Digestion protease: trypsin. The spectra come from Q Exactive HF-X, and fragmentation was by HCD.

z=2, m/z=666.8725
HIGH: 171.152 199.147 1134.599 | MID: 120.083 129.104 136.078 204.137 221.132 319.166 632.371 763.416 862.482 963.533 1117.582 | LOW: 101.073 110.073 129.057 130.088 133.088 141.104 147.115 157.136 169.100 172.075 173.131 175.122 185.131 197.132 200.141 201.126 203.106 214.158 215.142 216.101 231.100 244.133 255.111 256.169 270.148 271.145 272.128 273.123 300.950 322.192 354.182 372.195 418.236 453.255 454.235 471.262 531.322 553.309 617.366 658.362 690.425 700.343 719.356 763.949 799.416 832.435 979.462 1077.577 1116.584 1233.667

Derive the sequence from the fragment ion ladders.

The precursor m/z of 666.8725 at charge 2+ translates to a neutral mass of 1331.730 Da.

y ladder from the C-terminus, baseline water + proton = 19.018:
y1 147.115: +128.097 = K
y2 204.137: +57.022 = G
y3 319.166: +115.029 = D
y4 418.236: +99.070 = V
y5 531.322: +113.086 = L/I
y6 632.371: +101.049 = T
y7 763.416: +131.045 = M
y8 862.482: +99.066 = V
y9 963.533: +101.051 = T
y10 1077.577: +114.044 = N
y11 1134.599: +57.022 = G
y12 1233.667: +99.068 = V
From the final y ion to the whole peptide (MH+): 99.07 = V

b series, N-terminal residue first, counted from a proton (1.007):
b2 199.147: +198.140 = possibly V + V
b3 256.169: +57.022 = G
b5 471.262: +215.093 = tentatively N + T, or Q + S, order unknown

The match is VVGNTVMTLVDGK (calculated mass 1331.712 Da). The steps do not tell L from I, so the letters chosen there are not shown by the ladders.

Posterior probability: 99%
Ions assigned:
129.104: y1-H2O
130.088: y1-NH3
147.115: y1
171.152: a2
172.075: int GN
173.131: int TV-CO
197.132: int TL-H2O
199.147: b2
201.126: int TV
204.137: y2
215.142: int TL
216.101: int NT
255.111: int GNT-H2O
256.169: b3
271.145: int VGN
272.128: int VDG
273.123: int GNT
319.166: y3
372.195: int VGNT
418.236: y4
453.255: b5-H2O
454.235: b5-NH3
471.262: b5
531.322: y5
553.309: b6-NH3
632.371: y6
658.362: parent-NH3²⁺
763.416: y7
862.482: y8
963.533: y9
1077.577: y10
1116.584: y11-H2O
1117.582: y11-NH3
1134.599: y11
1233.667: y12